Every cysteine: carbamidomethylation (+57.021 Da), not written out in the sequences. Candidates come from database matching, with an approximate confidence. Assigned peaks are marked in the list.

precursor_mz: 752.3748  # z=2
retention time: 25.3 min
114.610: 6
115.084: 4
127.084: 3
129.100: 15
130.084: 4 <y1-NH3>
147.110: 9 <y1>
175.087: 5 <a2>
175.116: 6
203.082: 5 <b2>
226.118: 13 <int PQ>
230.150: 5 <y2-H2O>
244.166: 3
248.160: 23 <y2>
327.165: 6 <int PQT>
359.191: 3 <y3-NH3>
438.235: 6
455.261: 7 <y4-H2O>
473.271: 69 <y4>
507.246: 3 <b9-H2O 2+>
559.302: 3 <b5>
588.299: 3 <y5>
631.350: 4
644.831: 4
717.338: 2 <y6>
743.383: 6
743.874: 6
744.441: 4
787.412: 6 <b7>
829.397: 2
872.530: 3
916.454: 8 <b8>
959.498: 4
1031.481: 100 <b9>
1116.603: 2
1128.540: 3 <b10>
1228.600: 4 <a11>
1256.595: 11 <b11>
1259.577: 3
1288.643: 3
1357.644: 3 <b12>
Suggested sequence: AMISRVEEDPQTK [near certain, 99%]
Modified residues: none
Molecular formula: C62H106N18O23S
Bond coverage: 8 of 12
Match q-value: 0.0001
Observed mass: 1502.735 Da
Order taken from the database: A1-M2, I3-R5, V6-E7
Apparently also in the isolation window: SKGDEDKLSNALAR, 2+, precursor 752.39. Ions: 631.350 [y6], 872.530 [y8], 1116.603 [y10], 1288.643 [y12]

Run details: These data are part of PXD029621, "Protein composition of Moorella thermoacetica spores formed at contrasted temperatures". Sample organism: Moorella thermoacetica ATCC 39073. Recorded for this sample: strain: ATCC 39073; material: spores; treatment: sporulation at 55 °C; medium: meat liver agar; extract: total spore protein extract. Proteins were subjected to digestion with trypsin. Spectra were acquired by HCD fragmentation; the instrument was Exactive Plus.